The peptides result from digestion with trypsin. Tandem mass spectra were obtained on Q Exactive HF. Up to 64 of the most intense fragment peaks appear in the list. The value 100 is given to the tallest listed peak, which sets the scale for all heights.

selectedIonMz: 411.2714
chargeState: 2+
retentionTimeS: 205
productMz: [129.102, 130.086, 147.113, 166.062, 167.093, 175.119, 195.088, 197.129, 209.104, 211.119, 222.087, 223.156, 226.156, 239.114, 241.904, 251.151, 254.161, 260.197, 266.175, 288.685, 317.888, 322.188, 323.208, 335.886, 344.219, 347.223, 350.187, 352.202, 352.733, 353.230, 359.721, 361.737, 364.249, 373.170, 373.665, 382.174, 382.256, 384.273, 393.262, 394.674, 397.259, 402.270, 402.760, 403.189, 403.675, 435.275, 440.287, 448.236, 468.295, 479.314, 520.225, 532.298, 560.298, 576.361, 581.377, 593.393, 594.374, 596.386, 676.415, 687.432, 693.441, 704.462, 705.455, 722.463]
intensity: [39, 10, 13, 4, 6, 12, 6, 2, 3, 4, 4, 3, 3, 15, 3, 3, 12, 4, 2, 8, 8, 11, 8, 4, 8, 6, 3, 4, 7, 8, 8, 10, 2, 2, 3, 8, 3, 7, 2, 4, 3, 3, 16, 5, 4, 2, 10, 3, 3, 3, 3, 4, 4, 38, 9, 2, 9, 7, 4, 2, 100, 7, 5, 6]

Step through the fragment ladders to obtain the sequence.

In neutral form, the 2+ precursor at m/z 411.2714 has a mass of 820.528 Da.

y ladder (C-terminus first), start = water + proton (19.018):
y1 147.113: +128.095 = K
y? 440.287: +293.174 = perhaps H + R (order unknown)
y? 596.386: +156.099 = R
y? 693.441: +97.055 = P
Delta (MH+ - last y): 128.09 = K

b ions: N-terminus first, starting mass one proton (1.007):
b2 226.156: +225.149 = perhaps K + P (order unknown)
b3 382.256: +156.100 = R
b4 479.314: +97.058 = P
b5 576.361: +97.047 = P
Taking water and the last b ion from MH+ leaves 227.16 = perhaps K + V (order unknown)

From b 576.361, y 147.113 and the neutral mass: 99.07 = V

The match is KPRPPVK (calculated mass 820.528 Da).

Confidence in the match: almost certain
Assigned peaks:
147.113	y1
440.287	y4
596.386	y5
693.441	y6
347.223	y6^2
226.156	b2
382.256	b3
479.314	b4
576.361	b5
288.685	b5^2
129.102	y1-H2O
130.086	y1-NH3
676.415	y6-NH3
364.249	b3-H2O
402.270	prec-H2O^2
402.760	prec-NH3^2
197.129	internal PV
254.161	internal PR